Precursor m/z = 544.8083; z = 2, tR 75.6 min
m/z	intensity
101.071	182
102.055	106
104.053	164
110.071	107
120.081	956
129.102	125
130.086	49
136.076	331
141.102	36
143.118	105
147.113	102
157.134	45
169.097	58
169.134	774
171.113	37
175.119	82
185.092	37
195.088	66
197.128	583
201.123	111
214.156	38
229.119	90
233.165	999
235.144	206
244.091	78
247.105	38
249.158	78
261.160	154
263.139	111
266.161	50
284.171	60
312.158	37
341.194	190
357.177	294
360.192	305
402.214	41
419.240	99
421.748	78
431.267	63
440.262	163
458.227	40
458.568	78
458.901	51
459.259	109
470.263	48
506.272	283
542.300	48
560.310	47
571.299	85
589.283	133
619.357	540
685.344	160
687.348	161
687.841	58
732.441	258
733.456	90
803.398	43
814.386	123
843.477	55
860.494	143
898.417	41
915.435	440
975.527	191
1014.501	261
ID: IDQIISPFR
Certainty: firm
Theoretical neutral mass: 1087.6026 Da | Precursor mass error: -0.5 ppm | Share of listed intensity explained: 32% | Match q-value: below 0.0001 | Precursor neutral mass: 1087.602 Da | Order taken from the database: P7-F8
Fragment annotation: immonium Q = 101.071, immonium F = 120.081, y1 = 175.119, a2 = 201.123, b2 = 229.119, b3 = 357.177, y3-NH3 = 402.214, y3 = 419.240, y7-H2O²⁺ = 421.748, b4 = 470.263, y4 = 506.272, y5 = 619.357, y6 = 732.441, y7-NH3 = 843.477, y7 = 860.494, y8 = 975.527
Looks chimeric with: FIPVYVTENMVGHK, 3+, precursor 545.29. Ions: y1 = 147.113, b2 = 261.160, y2 = 284.171, y3 = 341.194, y4 = 440.262, y5 = 571.299, y6 = 685.344, y7 = 814.386, y8 = 915.435, y9 = 1014.501

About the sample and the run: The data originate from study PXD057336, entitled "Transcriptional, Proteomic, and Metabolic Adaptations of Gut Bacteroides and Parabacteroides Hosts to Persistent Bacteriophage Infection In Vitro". The proteins were cleaved with trypsin. Note that the data were acquired on Orbitrap Exploris 480 with HCD fragmentation.